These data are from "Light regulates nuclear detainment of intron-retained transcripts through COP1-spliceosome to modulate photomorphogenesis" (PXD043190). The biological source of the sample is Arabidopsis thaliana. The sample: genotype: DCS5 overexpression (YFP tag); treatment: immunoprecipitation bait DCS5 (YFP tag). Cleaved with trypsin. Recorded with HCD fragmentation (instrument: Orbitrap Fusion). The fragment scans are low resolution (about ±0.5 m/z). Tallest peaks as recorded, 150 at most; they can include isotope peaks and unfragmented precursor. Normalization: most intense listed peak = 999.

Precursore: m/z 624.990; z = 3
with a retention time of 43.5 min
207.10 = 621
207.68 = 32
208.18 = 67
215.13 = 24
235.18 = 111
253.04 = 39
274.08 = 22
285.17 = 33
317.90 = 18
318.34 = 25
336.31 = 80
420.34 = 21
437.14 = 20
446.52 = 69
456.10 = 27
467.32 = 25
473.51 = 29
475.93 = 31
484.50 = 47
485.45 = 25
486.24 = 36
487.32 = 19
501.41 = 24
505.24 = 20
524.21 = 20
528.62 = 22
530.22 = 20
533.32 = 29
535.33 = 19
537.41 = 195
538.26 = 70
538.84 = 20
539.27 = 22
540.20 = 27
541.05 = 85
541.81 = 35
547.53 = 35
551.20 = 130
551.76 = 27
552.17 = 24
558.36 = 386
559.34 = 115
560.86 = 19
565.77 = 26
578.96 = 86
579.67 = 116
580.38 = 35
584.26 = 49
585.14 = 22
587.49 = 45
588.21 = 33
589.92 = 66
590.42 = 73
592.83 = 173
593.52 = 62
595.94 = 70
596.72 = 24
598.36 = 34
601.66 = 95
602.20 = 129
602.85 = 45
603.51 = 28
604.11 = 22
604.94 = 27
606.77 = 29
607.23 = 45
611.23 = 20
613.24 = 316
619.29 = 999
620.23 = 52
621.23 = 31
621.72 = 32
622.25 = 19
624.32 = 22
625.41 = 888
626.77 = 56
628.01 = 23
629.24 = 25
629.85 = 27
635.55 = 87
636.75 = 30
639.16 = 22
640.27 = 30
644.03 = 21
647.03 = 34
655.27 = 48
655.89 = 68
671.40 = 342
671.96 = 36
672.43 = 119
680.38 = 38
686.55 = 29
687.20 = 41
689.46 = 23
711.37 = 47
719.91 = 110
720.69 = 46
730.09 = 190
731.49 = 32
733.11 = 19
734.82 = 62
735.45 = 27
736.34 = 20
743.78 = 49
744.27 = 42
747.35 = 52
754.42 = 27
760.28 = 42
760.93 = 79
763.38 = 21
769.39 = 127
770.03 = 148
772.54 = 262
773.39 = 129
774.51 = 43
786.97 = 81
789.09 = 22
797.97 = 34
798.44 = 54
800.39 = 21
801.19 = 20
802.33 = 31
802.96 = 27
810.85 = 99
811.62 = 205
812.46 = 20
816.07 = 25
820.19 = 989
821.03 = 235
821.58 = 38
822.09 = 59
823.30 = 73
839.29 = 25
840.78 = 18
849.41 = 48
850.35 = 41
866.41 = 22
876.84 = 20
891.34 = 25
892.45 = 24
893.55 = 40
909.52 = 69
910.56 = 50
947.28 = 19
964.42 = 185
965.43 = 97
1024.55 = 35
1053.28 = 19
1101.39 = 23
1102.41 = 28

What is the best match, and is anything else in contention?
SFTVEREDHTIGNIVR [99%]

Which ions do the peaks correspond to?
207.10 [a2]; 235.18 [b2]; 501.41 [y4]; 551.20 [b9(2+)]; 558.36 [y5]; 559.34 [y5 isotope]; 592.83 [b10-H2O(2+)]; 602.20 [b10(2+)]; 619.29 [prec-H2O(3+)]; 671.40 [y6]; 719.91 [y12(2+)]; 769.39 [y13(2+)]; 772.54 [y7]; 773.39 [y7 isotope]; 820.19 [y14(2+)]; 849.41 [b7]; 909.52 [y8]; 910.56 [y8 isotope]; 964.42 [b8]; 965.43 [b8 isotope]; 1024.55 [y9]